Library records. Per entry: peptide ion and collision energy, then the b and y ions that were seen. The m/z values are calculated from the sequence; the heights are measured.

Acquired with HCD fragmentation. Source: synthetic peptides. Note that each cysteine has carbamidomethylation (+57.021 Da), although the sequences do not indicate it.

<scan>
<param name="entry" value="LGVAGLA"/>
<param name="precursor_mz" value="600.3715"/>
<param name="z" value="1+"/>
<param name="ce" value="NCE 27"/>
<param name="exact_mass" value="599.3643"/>
<moz>511.324 487.287 430.266 398.240 341.218 331.198 270.181 260.160 171.113</moz>
<height>100.0 3.0 4.0 30.0 27.0 19.0 9.0 3.0 4.0</height>
<ann>"b6" "y6" "y5" "b5" "b4" "y4" "b3" "y3" "b2"</ann>
</scan>

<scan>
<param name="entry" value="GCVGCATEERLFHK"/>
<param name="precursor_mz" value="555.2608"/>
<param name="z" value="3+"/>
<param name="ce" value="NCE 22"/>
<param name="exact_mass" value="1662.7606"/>
<moz>723.862 674.327 645.817 565.801 530.283 374.149 317.128 218.059 147.113</moz>
<height>95.0 100.0 9.0 4.0 2.0 1.0 10.0 35.0 1.0</height>
<ann>"y12++" "y11++" "y10++" "y9++" "y8++" "b4" "b3" "b2" "y1"</ann>
</scan>

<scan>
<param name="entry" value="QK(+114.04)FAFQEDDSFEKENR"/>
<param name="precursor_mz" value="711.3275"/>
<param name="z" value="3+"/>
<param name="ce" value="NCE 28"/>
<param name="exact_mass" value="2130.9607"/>
<moz>1396.598 1268.539 1139.496 1024.469 1002.458 909.442 881.389 864.436 822.410 807.855 772.337 736.378 698.802 675.342 634.773 612.270 589.309 570.252 546.299 518.272 512.738 455.225 418.204 411.709 371.204 338.175 289.162 273.653 175.119</moz>
<height>3.0 17.0 21.0 14.0 5.0 19.0 100.0 2.0 12.0 66.0 65.0 4.0 30.0 20.0 22.0 2.0 2.0 10.0 19.0 6.0 16.0 27.0 12.0 7.0 7.0 2.0 18.0 4.0 4.0</height>
<ann>"y11" "y10" "y9" "y8" "y15++" "y7" "y14++" "b6" "y6" "y13++" "y12++" "b5" "y11++" "y5" "y10++" "b9++" "b4" "y9++" "y4" "b3" "y8++" "y7++" "y3" "y6++" "b2" "y5++" "y2" "y4++" "y1"</ann>
</scan>

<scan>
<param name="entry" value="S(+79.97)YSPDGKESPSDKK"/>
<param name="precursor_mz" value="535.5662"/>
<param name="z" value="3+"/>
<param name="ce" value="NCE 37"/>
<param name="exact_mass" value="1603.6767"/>
<moz>1090.537 975.511 790.394 661.352 637.815 594.299 574.320 545.772 488.259 477.267 390.235 331.179 331.069 287.663 275.208 147.113</moz>
<height>13.0 12.0 49.0 86.0 29.0 41.0 98.0 17.0 21.0 23.0 17.0 26.0 19.0 36.0 100.0 53.0</height>
<ann>"y10" "y9" "y7" "y6" "y12++" "y11++" "y5" "y10++" "y9++" "y4" "y3" "y6++" "b2" "y5++" "y2" "y1"</ann>
</scan>

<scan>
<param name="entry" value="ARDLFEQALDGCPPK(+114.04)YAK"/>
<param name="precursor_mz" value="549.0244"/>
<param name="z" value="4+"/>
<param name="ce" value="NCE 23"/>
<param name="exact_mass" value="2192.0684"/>
<moz>1149.536 1034.509 977.487 931.463 860.426 817.457 795.883 737.343 732.367 731.361 720.404 667.332 631.814 608.801 603.325 580.291 575.271 530.924 522.777 517.758 487.910 466.235 456.257 445.224 430.717 421.545 409.232 381.213 366.687 360.706 343.172 302.166 218.150 147.113</moz>
<height>5.0 8.0 3.0 21.0 18.0 100.0 7.0 4.0 51.0 34.0 13.0 78.0 80.0 2.0 69.0 8.0 51.0 3.0 4.0 14.0 7.0 38.0 40.0 5.0 34.0 12.0 45.0 7.0 35.0 2.0 3.0 4.0 5.0 7.0</height>
<ann>"y9" "y8" "y7" "b8" "b7" "y6" "y13++" "b13++" "b6" "y12++" "y5" "y11++" "y10++" "b11++" "b5" "b10++" "y9++" "y13+++" "b9++" "y8++" "y12+++" "b8++" "b4" "y11+++" "b7++" "y10+++" "y6++" "y3" "b6++" "y5++" "b3" "b5++" "y2" "y1"</ann>
</scan>

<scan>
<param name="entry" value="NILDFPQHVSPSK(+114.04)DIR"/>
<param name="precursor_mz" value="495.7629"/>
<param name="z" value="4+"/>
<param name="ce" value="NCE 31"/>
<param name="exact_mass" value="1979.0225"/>
<moz>1152.612 1015.553 916.485 829.453 828.425 820.413 762.900 732.400 689.365 645.368 640.839 584.972 576.810 576.296 547.278 508.935 459.913 458.746 456.245 415.230 403.230 341.218 323.188 288.203 228.134 175.119</moz>
<height>7.0 15.0 38.0 33.0 3.0 39.0 50.0 8.0 100.0 7.0 5.0 2.0 30.0 2.0 3.0 14.0 19.0 11.0 2.0 25.0 16.0 5.0 1.0 68.0 32.0 11.0</height>
<ann>"y9" "y8" "y7" "y6" "b7" "y13++" "y12++" "y5" "y11++" "y4" "y10++" "y14+++" "y9++" "b10++" "y13+++" "y12+++" "y11+++" "y7++" "b4" "y6++" "y3" "b3" "y4++" "y2" "b2" "y1"</ann>
</scan>

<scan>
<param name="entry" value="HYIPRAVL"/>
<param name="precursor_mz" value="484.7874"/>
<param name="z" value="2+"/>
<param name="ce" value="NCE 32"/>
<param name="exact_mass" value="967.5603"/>
<moz>831.509 668.445 555.361 458.309 419.240 414.214 334.187 301.130 132.102</moz>
<height>100.0 77.0 49.0 2.0 4.0 8.0 3.0 44.0 6.0</height>
<ann>"y7" "y6" "y5" "y4" "b7++" "b3" "b5++" "b2" "y1"</ann>
</scan>

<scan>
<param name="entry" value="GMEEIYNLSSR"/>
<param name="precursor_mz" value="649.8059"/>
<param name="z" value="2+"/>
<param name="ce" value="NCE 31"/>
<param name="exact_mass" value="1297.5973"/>
<moz>1110.543 981.500 852.457 739.373 576.310 560.238 462.267 447.154 370.190 349.183 318.112 262.151 189.069 175.119</moz>
<height>24.0 37.0 45.0 100.0 34.0 3.0 15.0 16.0 1.0 20.0 16.0 8.0 25.0 7.0</height>
<ann>"y9" "y8" "y7" "y6" "y5" "b5" "y4" "b4" "y6++" "y3" "b3" "y2" "b2" "y1"</ann>
</scan>